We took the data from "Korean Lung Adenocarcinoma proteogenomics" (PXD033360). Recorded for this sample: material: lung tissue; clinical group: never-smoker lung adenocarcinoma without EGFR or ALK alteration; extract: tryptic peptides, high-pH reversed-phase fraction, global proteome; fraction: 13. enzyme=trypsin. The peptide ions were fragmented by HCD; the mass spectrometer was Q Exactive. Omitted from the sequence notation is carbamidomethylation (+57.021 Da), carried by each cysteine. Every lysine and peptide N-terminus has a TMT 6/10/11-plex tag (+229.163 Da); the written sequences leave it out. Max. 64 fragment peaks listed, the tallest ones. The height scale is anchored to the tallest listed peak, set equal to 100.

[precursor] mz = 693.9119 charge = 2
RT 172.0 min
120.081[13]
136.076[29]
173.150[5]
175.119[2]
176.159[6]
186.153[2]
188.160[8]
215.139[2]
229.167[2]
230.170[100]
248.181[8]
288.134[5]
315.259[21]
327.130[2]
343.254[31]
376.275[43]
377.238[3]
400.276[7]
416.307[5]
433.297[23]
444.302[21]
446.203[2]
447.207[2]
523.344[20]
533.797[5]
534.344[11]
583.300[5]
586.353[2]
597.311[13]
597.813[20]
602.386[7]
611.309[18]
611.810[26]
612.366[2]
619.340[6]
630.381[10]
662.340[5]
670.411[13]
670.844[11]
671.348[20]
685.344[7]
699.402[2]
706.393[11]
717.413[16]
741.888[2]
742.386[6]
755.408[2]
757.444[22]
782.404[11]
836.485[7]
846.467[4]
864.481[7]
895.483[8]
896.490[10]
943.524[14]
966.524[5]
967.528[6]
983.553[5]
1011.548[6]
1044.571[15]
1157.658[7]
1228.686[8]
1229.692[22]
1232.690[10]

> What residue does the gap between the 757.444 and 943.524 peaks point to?
The spacing comes out at 186.080. That corresponds to tryptophan (W), residue mass 186.079.

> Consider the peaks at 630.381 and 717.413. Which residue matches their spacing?
Delta = 87.032; match: serine (S) (residue mass 87.032).

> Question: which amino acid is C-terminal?
Lysine (K).

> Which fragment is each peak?
120.081 = imm. F, 230.170 = intact tag, 315.259 = a1, 343.254 = b1, 376.275 = y1, 416.307 = a2, 444.302 = b2, 523.344 = y2, 602.386 = a3, 612.366 = b3-H2O, 630.381 = b3, 670.411 = y3, 699.402 = b4-H2O, 717.413 = b4, 757.444 = y4, 836.485 = a5, 846.467 = b5-H2O, 864.481 = b5, 943.524 = y5, 983.553 = a6, 1011.548 = b6, 1044.571 = y6

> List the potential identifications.
LTWSFFK
Confidence: very high
Also possible: n/a

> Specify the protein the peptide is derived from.
Man(5)GlcNAc(2)-PP-dolichol translocation protein RFT1 (RFT1, Q96AA3), residues 242 to 248.

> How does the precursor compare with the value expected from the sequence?
The m/z should be 693.9129 in theory, so the error is -1.5 ppm.